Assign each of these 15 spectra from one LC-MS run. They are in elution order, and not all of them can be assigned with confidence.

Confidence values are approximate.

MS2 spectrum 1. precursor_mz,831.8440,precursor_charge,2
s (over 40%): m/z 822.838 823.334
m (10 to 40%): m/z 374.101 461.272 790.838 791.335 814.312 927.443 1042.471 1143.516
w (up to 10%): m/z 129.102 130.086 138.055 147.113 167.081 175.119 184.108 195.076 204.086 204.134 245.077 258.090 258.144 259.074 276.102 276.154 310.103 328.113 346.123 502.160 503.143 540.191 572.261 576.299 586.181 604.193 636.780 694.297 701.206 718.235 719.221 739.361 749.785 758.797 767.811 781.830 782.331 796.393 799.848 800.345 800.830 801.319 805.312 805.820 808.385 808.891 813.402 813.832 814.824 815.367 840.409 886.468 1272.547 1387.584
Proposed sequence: QM[+15.9949]DETDSTYDK[+57.0215]EK (likely)
Ions assigned: 823.334 [prec-NH3²⁺], 822.838 [prec-H2O²⁺], 927.443 [y7], 1143.516 [y9], 1042.471 [y8], 461.272 [y3], 374.101 [b3-NH3], 1387.584 [y11], 245.077 [int. DE], 739.361 [y5], 576.299 [y4], 259.074 [b2-NH3], 840.409 [y6], 503.143 [b4-NH3], 800.345 [prec-CH4SO²⁺ isotope], 276.102 [b2], 604.193 [b5-NH3], 1272.547 [y10], 799.848 [prec-CH4SO²⁺], 694.297 [y11²⁺], 767.811 [y12²⁺], 276.154 [y2], 129.102 [y1-H2O], 147.113 [y1], 749.785 [b12-H2O²⁺], 636.780 [y10²⁺], 719.221 [b6-NH3], 502.160 [b4-H2O], 758.797 [b12²⁺], 718.235 [b6-H2O], 328.113 [int. DET-H2O], 572.261 [y9²⁺], 346.123 [int. DET], 258.090 [b2-H2O], 130.086 [y1-NH3], 258.144 [y2-H2O]

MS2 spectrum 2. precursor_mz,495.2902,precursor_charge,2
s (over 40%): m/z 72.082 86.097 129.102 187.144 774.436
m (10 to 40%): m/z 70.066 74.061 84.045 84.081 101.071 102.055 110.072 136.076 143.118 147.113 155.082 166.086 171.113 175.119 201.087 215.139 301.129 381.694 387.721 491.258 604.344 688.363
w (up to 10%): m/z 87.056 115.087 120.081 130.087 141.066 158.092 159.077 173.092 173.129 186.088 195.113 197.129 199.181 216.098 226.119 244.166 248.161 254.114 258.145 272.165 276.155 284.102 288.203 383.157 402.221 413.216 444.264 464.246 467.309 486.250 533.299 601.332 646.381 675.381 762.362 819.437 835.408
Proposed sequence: TLGALKEEK with an M+1 precursor (confident)
Ions assigned: 187.144 [a2], 774.436 [y7], 86.097 [imm. L/I], 129.102 [y1-H2O], 215.139 [b2], 84.081 [imm. K-NH3], 147.113 [y1], 387.721 [y7²⁺], 102.055 [imm. E], 74.061 [a1], 84.045 [imm. E-H2O], 444.264 [y8²⁺], 258.145 [y2-H2O], 130.087 [y1-NH3], 276.155 [y2], 244.166 [a3], 646.381 [y5], 197.129 [b2-H2O], 533.299 [y4]

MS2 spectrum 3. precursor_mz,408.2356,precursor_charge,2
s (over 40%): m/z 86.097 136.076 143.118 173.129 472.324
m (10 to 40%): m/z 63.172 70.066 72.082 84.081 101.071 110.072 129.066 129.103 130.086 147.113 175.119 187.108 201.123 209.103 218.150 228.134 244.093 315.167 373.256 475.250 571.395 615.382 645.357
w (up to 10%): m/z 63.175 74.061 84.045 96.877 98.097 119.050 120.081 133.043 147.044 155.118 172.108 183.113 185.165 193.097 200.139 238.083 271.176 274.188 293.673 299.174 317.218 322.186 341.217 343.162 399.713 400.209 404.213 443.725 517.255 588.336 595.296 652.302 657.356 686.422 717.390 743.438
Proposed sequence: [+57.0215]-LGIAADAK (probable)
Mass error: +2.2 ppm
Ions assigned: 143.118 [a1], 86.097 [imm. L/I], 201.123 [y2-NH3], 218.150 [y2], 129.103 [y1-H2O], 147.113 [y1], 645.357 [y7], 228.134 [b2], 475.250 [y5], 315.167 [y3-H2O], 84.081 [imm. K-NH3], 130.086 [y1-NH3], 588.336 [y6], 200.139 [a2], 404.213 [y4], 341.217 [b3]

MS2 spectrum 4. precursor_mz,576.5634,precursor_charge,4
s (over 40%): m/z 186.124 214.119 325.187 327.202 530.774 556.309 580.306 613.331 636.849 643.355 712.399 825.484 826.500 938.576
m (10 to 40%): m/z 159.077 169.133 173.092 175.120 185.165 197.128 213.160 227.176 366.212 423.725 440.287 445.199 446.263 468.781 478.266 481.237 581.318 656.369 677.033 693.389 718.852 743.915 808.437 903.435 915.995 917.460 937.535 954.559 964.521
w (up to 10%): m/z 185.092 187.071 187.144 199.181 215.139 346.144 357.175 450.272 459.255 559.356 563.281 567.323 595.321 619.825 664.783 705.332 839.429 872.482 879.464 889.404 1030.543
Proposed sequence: TATTPSKETILVVDDEASIRR with an M+1 precursor (confident)
Ions assigned: 613.331 [b12-NH3²⁺], 580.306 [y10²⁺], 636.849 [y11²⁺], 643.355 [y17³⁺], 530.774 [y9²⁺], 175.120 [y1], 173.092 [b2], 808.437 [y14²⁺], 964.521 [y17²⁺], 915.995 [y16²⁺], 481.237 [y8²⁺], 366.212 [y6²⁺], 677.033 [y18³⁺], 423.725 [y7²⁺], 693.389 [y12²⁺], 743.915 [y13²⁺], 917.460 [b9], 1030.543 [b10], 872.482 [y15²⁺], 357.175 [b4-H2O]

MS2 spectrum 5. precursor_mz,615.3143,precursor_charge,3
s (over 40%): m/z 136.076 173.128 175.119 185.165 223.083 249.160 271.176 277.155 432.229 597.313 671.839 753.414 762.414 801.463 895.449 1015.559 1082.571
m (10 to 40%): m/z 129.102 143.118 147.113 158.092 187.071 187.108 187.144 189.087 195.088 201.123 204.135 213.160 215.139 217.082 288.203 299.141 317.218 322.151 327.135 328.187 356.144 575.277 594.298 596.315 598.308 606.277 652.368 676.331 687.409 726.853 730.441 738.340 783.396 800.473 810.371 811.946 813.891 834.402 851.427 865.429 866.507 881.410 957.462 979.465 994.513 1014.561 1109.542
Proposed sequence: IYITNQDVGFMKPGMK with an M+2 precursor (confident)
Ions assigned: 249.160 [a2], 136.076 [imm. Y], 277.155 [b2], 432.229 [y4], 895.449 [y8], 129.102 [y1-H2O], 726.853 [y13²⁺], 147.113 [y1], 783.396 [y14²⁺], 994.513 [y9], 676.331 [y12²⁺], 1109.542 [y10]

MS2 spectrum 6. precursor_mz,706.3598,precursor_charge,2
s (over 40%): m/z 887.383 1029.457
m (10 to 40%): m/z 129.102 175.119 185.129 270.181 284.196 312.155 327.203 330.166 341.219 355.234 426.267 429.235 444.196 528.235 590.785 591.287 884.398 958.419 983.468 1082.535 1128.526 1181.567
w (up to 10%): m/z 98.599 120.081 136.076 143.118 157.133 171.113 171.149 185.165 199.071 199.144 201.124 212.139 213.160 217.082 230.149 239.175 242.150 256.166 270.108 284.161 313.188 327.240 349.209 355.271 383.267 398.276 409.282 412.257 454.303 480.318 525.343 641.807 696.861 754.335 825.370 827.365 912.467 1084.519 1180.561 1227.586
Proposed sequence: KTPGDFDDFVLR with an M+2 precursor (unlikely)
Ions assigned: 591.287 [y10²⁺ isotope], 1181.567 [y10 isotope], 175.119 [y1], 590.785 [y10²⁺], 327.203 [b3], 1180.561 [y10], 230.149 [b2], 120.081 [imm. F], 212.139 [b2-H2O]

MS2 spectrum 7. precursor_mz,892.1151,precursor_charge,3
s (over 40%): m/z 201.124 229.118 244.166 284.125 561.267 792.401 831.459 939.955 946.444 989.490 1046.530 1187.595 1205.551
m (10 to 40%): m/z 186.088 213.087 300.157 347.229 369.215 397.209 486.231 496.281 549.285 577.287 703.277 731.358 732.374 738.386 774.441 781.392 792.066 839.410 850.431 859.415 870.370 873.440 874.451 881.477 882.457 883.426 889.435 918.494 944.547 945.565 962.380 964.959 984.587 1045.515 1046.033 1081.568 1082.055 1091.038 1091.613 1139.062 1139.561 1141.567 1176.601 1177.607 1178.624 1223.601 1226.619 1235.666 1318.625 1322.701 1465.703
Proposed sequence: DLAPDAIVTTDVGQHQMWAAQHLR with an M+1 precursor (probable)
Ions assigned: 989.490 [y17²⁺], 229.118 [b2], 1187.595 [y21²⁺], 201.124 [a2], 939.955 [y16²⁺], 284.125 [int. APD], 1046.530 [y18²⁺ isotope], 792.401 [y21³⁺ isotope], 397.209 [b4], 1046.033 [y18²⁺], 792.066 [y21³⁺], 1139.561 [y20²⁺ isotope], 369.215 [a4], 889.435 [y15²⁺], 300.157 [b3], 781.392 [y13²⁺], 881.477 [y7], 1139.062 [y20²⁺], 496.281 [int. PDAIV]

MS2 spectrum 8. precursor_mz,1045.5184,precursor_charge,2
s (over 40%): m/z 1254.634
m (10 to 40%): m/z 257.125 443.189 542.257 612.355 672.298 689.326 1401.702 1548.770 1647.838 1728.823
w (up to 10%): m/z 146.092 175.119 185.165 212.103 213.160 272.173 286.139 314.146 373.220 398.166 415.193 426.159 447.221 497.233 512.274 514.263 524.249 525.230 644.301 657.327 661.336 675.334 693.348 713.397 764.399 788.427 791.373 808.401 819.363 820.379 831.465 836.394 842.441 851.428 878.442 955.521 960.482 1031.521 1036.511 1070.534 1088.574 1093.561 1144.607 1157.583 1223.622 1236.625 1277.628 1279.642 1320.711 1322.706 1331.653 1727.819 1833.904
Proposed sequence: [+57.0215]-AQGEVFFPSDLETPAATPR (possible)
Ions assigned: 1254.634 [y12], 1548.770 [y14], 443.189 [b4], 542.257 [b5], 1401.702 [y13], 257.125 [b2], 672.298 [b6-NH3], 689.326 [b6], 1647.838 [y15], 525.230 [b5-NH3], 1833.904 [y17], 955.521 [y9], 819.363 [b7-NH3], 175.119 [y1], 314.146 [b3], 661.336 [a6], 836.394 [b7], 514.263 [a5], 713.397 [y7], 1036.511 [prec-H2O²⁺], 272.173 [y2], 373.220 [y3], 1157.583 [y11], 842.441 [y8], 1236.625 [y12-H2O], 808.401 [a7], 426.159 [b4-NH3], 415.193 [a4], 286.139 [int. GEV], 524.249 [b5-H2O]

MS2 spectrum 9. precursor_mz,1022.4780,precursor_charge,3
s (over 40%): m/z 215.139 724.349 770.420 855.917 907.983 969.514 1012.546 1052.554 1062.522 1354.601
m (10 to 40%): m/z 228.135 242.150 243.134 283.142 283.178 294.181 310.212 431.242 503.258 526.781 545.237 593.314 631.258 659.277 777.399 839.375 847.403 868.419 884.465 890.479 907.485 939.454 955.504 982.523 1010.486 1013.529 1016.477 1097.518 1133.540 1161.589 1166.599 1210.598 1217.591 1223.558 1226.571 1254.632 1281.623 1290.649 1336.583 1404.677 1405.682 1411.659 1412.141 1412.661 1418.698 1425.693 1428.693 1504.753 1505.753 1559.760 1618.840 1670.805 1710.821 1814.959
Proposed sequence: EIADSDPGKYFMPGQFDNPANPEIHFK with an M+1 precursor (confident)
Ions assigned: 770.420 [y6], 724.349 [int. PGKYFM], 1052.554 [y9], 855.917 [y15²⁺], 215.139 [a2], 1354.601 [b12], 1217.591 [y21²⁺], 884.465 [y7], 283.142 [int. PGQ], 1281.623 [y11], 431.242 [y3], 545.237 [int. PGQFD], 1166.599 [y10], 1428.693 [y12], 243.134 [b2], 526.781 [y9²⁺], 847.403 [y15-NH3²⁺], 1710.821 [y15], 659.277 [int. PGQFDN], 1016.477 [prec-NH3³⁺], 1223.558 [b11], 955.504 [y8], 1411.659 [y25²⁺], 283.178 [int. PGK], 631.258 [b6], 1336.583 [b12-H2O], 294.181 [y2]

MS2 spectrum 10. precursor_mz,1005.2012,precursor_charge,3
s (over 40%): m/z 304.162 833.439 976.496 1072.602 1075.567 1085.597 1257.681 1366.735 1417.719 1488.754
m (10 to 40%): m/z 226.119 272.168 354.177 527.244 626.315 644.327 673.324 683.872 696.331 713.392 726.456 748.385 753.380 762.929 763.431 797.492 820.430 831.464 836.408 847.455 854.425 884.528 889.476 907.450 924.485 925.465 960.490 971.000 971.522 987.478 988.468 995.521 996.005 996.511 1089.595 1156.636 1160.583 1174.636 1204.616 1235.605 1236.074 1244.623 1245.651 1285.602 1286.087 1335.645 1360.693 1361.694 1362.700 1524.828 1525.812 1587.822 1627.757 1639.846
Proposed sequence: RLETLLASSTPQQVAGDAVVEVNTTDGIK with an M+1 precursor (confident)
Ions assigned: 1072.602 [b10], 1075.567 [y10], 1417.719 [y14], 976.496 [y9], 1488.754 [y15], 1156.636 [y11-H2O], 1245.651 [y12], 354.177 [int. PQQ], 797.492 [b7], 1174.636 [y11], 748.385 [y7], 1362.700 [y13 2nd isotope], 847.455 [y8], 726.456 [b6], 1361.694 [y13 isotope], 713.392 [b13²⁺], 1360.693 [y13], 1587.822 [y16], 971.000 [y19²⁺], 763.431 [b14²⁺ isotope], 762.929 [b14²⁺], 884.528 [b8], 1524.828 [b14]

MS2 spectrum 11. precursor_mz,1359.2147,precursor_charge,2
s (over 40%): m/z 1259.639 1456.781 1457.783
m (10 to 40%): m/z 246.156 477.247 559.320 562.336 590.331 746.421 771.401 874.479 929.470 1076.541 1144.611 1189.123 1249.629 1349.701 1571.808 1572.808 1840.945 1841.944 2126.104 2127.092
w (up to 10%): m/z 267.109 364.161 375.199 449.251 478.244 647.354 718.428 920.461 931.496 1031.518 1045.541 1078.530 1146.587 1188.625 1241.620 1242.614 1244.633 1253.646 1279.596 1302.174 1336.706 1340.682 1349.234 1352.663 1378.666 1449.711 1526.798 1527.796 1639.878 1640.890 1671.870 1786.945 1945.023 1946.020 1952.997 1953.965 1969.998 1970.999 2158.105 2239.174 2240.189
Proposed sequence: LPEHIGVQGNVDPGLLFGTPDAIEAR with an M+2 precursor (confident)
Ions assigned: 1457.783 [y14 isotope], 1456.781 [y14], 1259.639 [b12], 1349.701 [prec-NH3²⁺], 590.331 [b5], 1189.123 [y23²⁺ isotope], 559.320 [y5], 2127.092 [y21 isotope], 1841.944 [y18], 771.401 [y7], 477.247 [b4], 746.421 [b7], 246.156 [y2], 2126.104 [y21], 874.479 [b8], 1144.611 [b11], 1076.541 [y10], 562.336 [a5], 929.470 [y9], 1572.808 [y15 isotope], 1571.808 [y15], 1970.999 [y19 isotope], 1188.625 [y23²⁺], 647.354 [b6], 1969.998 [y19], 1242.614 [b12-NH3], 1527.796 [b15 isotope], 1786.945 [b17], 931.496 [b9], 2240.189 [y22 isotope], 375.199 [y3], 1045.541 [b10], 1946.020 [b19 isotope], 1526.798 [b15], 1640.890 [b16 isotope], 1244.633 [y24-NH3²⁺], 449.251 [a4], 718.428 [a7], 1241.620 [b12-H2O], 364.161 [int. PEH], 1945.023 [b19], 2239.174 [y22], 1639.878 [b16], 267.109 [int. EH]

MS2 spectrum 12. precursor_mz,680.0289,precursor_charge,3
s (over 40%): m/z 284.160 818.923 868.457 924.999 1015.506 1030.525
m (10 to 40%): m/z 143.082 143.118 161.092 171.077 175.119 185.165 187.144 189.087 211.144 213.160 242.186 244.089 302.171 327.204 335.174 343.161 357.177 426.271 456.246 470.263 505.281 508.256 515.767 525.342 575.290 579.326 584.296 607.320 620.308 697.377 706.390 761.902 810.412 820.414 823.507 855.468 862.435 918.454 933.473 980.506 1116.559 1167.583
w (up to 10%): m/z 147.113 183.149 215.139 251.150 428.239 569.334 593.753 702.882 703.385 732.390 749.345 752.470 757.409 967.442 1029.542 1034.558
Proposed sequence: STLVNELLHPALEN[+0.9840]GLGMK with an M+1 precursor (likely)
Ions assigned: 1030.525 [y10], 284.160 [b3-H2O], 818.923 [y15²⁺], 868.457 [y16²⁺], 924.999 [y17²⁺], 189.087 [b2], 185.165 [int. LV-CO], 1167.583 [y11], 505.281 [y5], 302.171 [b3], 161.092 [a2], 357.177 [int. NEL], 584.296 [y11²⁺], 171.077 [b2-H2O], 620.308 [y6], 213.160 [int. LV], 761.902 [y14²⁺], 327.204 [int. LVN], 515.767 [y10²⁺], 456.246 [int. LVNE], 470.263 [int. NELL], 187.144 [int. TL-CO], 697.377 [y13²⁺], 810.412 [y15-NH3²⁺], 335.174 [y3], 862.435 [y8], 575.290 [y11-H2O²⁺], 933.473 [y9], 343.161 [int. VNE], 147.113 [y1], 251.150 [int. LH], 757.409 [b7], 215.139 [int. TL], 749.345 [y7]

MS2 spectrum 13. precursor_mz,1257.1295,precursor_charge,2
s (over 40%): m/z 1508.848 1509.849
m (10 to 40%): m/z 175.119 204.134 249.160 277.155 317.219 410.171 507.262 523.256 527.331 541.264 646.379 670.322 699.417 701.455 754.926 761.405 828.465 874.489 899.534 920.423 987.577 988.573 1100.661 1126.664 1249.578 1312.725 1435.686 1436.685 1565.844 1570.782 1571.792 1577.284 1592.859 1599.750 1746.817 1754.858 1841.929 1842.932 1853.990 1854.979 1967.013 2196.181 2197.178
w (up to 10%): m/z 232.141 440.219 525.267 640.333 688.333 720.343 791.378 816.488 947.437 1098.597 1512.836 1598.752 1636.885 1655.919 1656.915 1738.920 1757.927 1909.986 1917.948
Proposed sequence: ATNTGTGN[+0.9840]GTASTNYLILDSEILGK with an M+1 precursor (probable)
Ions assigned: 874.489 [y8], 988.573 [y9 isotope], 761.405 [y7], 317.219 [y3], 987.577 [y9], 1565.844 [y14], 646.379 [y6], 204.134 [y2], 1100.661 [y10], 1967.013 [y19], 1636.885 [y15], 1909.986 [y18]

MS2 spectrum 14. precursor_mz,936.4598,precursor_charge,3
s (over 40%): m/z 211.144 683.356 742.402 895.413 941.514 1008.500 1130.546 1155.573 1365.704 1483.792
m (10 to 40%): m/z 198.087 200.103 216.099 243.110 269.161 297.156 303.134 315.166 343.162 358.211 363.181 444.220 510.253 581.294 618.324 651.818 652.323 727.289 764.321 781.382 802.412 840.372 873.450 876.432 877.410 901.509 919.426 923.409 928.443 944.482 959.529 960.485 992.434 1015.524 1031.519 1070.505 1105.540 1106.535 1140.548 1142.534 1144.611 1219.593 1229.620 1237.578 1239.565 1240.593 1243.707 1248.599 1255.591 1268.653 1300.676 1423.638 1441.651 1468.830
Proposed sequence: GGTVPLQADEGETWPLFINEAAYAEK with an M+1 precursor (probable)
Ions assigned: 1365.704 [y12], 683.356 [y12²⁺], 1155.573 [y10], 895.413 [y8], 1008.500 [y9], 1237.578 [b13-H2O], 216.099 [b3], 652.323 [y6], 1268.653 [y11], 1255.591 [b13], 297.156 [b4-H2O], 877.410 [y8-H2O], 781.382 [y7], 315.166 [b4], 1423.638 [b14-H2O], 510.253 [y4], 581.294 [y5], 1441.651 [b14], 358.211 [int. PLF], 198.087 [b3-H2O]

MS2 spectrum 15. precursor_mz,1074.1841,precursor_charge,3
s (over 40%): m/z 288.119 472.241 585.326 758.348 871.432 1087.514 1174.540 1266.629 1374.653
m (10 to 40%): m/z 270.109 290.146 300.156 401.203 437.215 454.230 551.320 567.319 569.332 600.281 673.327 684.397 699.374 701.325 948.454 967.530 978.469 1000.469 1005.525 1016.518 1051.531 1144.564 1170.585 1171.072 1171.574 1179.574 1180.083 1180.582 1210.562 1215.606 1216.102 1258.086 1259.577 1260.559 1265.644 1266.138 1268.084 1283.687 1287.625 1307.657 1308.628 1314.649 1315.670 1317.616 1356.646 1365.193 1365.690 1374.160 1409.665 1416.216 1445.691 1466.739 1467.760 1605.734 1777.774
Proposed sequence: DTALAIVN[+0.9840]DKAGISAGDC[+57.0215]ASLSSEIGTYFDR with an M+2 precursor (probable)
Ions assigned: 758.348 [y6], 1174.540 [y10], 472.241 [b5], 1374.653 [y12], 1087.514 [y9], 585.326 [b6], 871.432 [y7], 288.119 [b3], 1317.616 [y25²⁺], 270.109 [b3-H2O], 401.203 [b4], 1287.625 [y11], 600.281 [y4], 1268.084 [y24²⁺], 1000.469 [y8], 684.397 [b7], 1409.665 [y27²⁺], 437.215 [y3], 454.230 [b5-H2O], 1356.646 [y12-H2O], 1374.160 [y26²⁺], 701.325 [y5], 1283.687 [b13], 1445.691 [y13], 1210.562 [y23²⁺], 567.319 [b6-H2O], 300.156 [int. EIG], 1605.734 [y14], 290.146 [y2], 1777.774 [y16]

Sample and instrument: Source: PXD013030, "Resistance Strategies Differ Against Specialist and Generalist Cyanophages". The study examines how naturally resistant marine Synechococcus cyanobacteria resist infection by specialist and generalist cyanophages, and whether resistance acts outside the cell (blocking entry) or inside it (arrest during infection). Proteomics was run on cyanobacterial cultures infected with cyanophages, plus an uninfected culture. Experimental condition: organism: Synechococcus; treatment: cyanophage infection. Proteolysis: trypsin. Peptides were fragmented with HCD and the spectra were recorded on Q Exactive.